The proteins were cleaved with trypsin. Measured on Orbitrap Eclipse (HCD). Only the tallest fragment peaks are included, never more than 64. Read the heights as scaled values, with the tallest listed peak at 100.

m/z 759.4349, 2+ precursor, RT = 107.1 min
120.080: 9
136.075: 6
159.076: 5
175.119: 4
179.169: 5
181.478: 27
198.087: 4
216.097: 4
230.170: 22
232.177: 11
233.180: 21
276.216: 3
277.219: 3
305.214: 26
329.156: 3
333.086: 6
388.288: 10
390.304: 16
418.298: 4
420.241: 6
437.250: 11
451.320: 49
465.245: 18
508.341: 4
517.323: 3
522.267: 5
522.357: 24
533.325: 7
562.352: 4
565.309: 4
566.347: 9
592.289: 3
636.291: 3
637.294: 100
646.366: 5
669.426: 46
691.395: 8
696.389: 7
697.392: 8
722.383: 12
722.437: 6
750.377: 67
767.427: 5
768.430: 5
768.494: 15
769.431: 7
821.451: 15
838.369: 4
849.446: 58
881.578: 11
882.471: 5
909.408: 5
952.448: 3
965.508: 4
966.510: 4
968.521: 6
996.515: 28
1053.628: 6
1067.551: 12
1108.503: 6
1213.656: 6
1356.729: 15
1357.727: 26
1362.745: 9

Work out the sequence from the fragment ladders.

Given a precursor m/z of 759.4349 and a charge of 2+, the neutral mass equals 1516.855 Da.

With water plus a proton (19.018) as the starting point, the y ladder from the C-terminus reads:
y1 451.320: +432.302 = K(+304.21)
y2 522.357: +71.037 = A
y3 669.426: +147.069 = F
y4 768.494: +99.068 = V
y5 881.578: +113.084 = L/I
y7 1053.628: +172.050 = perhaps D + G (order unknown)
Gap between the last y ion and the whole peptide (MH+): 464.23 = C(+57.02) with the terminal +304.21

In the b series, reading runs from the N-terminus and begins at a proton (1.007):
b1 465.245: +464.238 = C(+57.02) with the terminal +304.21
b2 522.267: +57.022 = G
b3 637.294: +115.027 = D
b4 750.377: +113.083 = L/I
b5 849.446: +99.069 = V
b6 996.515: +147.069 = F
b7 1067.551: +71.036 = A
From the end of the b ladder to the whole peptide (MH+, less water): 432.30 = K(+304.21)

Matched peptide: (+304.21)-C(+57.02)GDLVFAK(+304.21). Calculated mass: 1516.857 Da. The mass differences alone cannot distinguish L from I.

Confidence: confident
Marked peaks:
- 120.080: imm. F
- 305.214: intact tag
- 437.250: a1+
- 451.320: y1+
- 465.245: b1+
- 522.267: b2+
- 522.357: y2+
- 637.294: b3+
- 669.426: y3+
- 722.383: a4+
- 750.377: b4+
- 768.494: y4+
- 821.451: a5+
- 849.446: b5+
- 881.578: y5+
- 968.521: a6+
- 996.515: b6+
- 1053.628: y7+
- 1067.551: b7+